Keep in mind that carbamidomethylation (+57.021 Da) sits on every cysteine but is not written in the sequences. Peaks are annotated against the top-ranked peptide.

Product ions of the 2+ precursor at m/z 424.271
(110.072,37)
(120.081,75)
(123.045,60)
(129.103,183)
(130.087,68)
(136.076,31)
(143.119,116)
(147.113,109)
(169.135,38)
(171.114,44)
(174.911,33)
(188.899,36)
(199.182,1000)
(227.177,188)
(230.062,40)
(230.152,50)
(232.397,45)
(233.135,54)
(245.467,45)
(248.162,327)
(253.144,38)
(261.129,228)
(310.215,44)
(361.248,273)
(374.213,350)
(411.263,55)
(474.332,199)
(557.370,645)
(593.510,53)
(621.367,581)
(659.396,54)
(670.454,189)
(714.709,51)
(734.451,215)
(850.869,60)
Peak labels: y1-H2O 129.103 | y1-NH3 130.087 | y1 147.113 | a2 199.182 | b2 227.177 | y2-H2O 230.152 | int(LM(+15.99)-CO) 233.135 | y2 248.162 | int(LM(+15.99)) 261.129 | b3-CH4SO 310.215 | y3 361.248 | b3 374.213 | y4 474.332 | y5-CH4SO 557.370 | y5 621.367 | y6-CH4SO 670.454 | y6 734.451
Proposed peptides:
  LLM(+15.99)ILTK (prob. 99%)
Molecular formula: C39H74N8O10S; Intensity explained: 84%; Bond coverage: 6 of 6

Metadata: The sample derives from Homo sapiens. Enzyme used for proteolysis: trypsin. Fragmented by HCD.